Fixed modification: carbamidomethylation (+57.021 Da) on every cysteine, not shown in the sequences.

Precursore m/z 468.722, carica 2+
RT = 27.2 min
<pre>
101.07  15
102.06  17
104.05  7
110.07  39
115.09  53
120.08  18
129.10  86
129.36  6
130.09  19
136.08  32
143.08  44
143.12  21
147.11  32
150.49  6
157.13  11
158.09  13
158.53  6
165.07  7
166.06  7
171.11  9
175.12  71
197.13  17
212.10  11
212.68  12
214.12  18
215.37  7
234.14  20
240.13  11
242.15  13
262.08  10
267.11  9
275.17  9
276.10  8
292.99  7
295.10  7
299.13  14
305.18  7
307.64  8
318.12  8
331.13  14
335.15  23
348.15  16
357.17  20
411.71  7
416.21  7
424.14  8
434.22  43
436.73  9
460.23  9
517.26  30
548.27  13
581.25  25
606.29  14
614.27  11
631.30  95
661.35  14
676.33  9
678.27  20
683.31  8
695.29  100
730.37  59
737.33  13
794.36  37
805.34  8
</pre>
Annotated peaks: 104.05 (imm M), 115.09 (a2), 143.08 (b2), 158.09 (y1-NH3), 175.12 (y1), 242.15 (b3), 318.12 (y2-NH3), 335.15 (y2), 348.15 (y5++), 416.21 (y3-H2O), 434.22 (y3), 436.73 (parent-CH4SO++), 517.26 (y4-CH4SO), 581.25 (y4), 631.30 (y5-CH4SO), 678.27 (y5-NH3), 695.29 (y5), 730.37 (y6-CH4SO), 794.36 (y6)
Sequences that fit:
#1 AAVNM[+15.9949]VCR (confident)
Modifications: oxidation on M5
Elemental formula: C36H65N13O12S2
Cleavages seen: 6 of 7
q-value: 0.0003
Observed mass: 935.429 Da
Order not fixed by the main ion series: none

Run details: In terms of species, the sample is from Mus musculus. Recorded for this sample: genotype: wild type; material: spleen; extract: integral membrane fraction (carbonate-extracted); time: adult. The enzyme used for digestion was trypsin.